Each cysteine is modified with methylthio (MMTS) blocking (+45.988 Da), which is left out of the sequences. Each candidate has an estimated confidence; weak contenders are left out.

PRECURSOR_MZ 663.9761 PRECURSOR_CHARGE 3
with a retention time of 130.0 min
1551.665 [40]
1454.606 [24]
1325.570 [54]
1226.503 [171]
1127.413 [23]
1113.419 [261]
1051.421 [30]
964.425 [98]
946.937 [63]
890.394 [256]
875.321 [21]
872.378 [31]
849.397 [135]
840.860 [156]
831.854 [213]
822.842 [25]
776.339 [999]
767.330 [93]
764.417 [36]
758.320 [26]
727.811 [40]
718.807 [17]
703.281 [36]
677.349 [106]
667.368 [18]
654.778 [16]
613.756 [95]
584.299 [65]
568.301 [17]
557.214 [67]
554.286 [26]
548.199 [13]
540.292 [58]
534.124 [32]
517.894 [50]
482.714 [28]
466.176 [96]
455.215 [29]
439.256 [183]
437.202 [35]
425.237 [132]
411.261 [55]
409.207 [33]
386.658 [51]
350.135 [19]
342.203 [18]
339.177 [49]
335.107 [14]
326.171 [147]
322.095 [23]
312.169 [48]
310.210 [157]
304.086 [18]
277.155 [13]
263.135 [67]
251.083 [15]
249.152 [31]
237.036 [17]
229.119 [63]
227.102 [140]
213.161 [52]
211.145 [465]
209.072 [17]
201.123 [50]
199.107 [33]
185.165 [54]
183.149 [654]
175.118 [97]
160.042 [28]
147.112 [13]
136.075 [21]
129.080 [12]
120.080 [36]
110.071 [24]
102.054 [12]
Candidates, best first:
1. PIVEPEVLCDGDHDLHR 99%
Modifications: only the fixed ones; Formula: C84H132N24O28S2; Calculated monoisotopic mass: 1988.9084 Da; Precursor mass error: -1.0 ppm; Bonds covered: 13 of 16; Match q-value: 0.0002; Source protein: Fructose-bisphosphate aldolase (HPBE_LOCUS19354, A0A3P8F538); Location: 163-179; Species: Heligmosomoides polygyrus; Observed mass: 1988.906 Da; Cleavage: one end was not made by the enzyme; Order not fixed by the main ion series: G11-D12, D14-H16
Identified fragments: 776.339 [y13++]; 183.149 [a2+]; 211.145 [b2+]; 1113.419 [y9+]; 890.394 [y15++]; 831.854 [y14-H2O++]; 439.256 [b4+]; 1226.503 [y10+]; 310.210 [b3+]; 840.860 [y14++]; 326.171 [VEP internal]; 227.102 [EP internal]; 849.397 [y7+]; 677.349 [y5+]; 964.425 [y8+]; 175.118 [y1+]; 613.756 [y10++]; 767.330 [y13-H2O++]; 557.214 [y9++]; 229.119 [VE internal]; 946.937 [y16++]; 540.292 [y4+]; 411.261 [a4+]; 1325.570 [y11+]; 185.165 [IV-CO internal]; 213.161 [IV internal]; 201.123 [VE-CO internal]; 339.177 [y5++]; 727.811 [y12++]; 1551.665 [y13+]; 703.281 [PEVLCD internal]; 764.417 [b7+]; 199.107 [EP-CO internal]; 455.215 [VEPE internal]; 482.714 [y8++]; 110.071 [Imm-H]; 1454.606 [y12+]; 342.203 [IVE internal]; 718.807 [y12-H2O++]; 654.778 [y11-NH3++]; 102.054 [Imm-E]

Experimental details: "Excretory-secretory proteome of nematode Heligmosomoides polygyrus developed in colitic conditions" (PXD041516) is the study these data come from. The sample was prepared from Heligmosomoides polygyrus bakeri. Conditions of this sample: material: excretory-secretory products; time: L4 stage (6 days post infection). The proteins had been digested by trypsin. Acquisition instrument: LTQ Orbitrap Elite.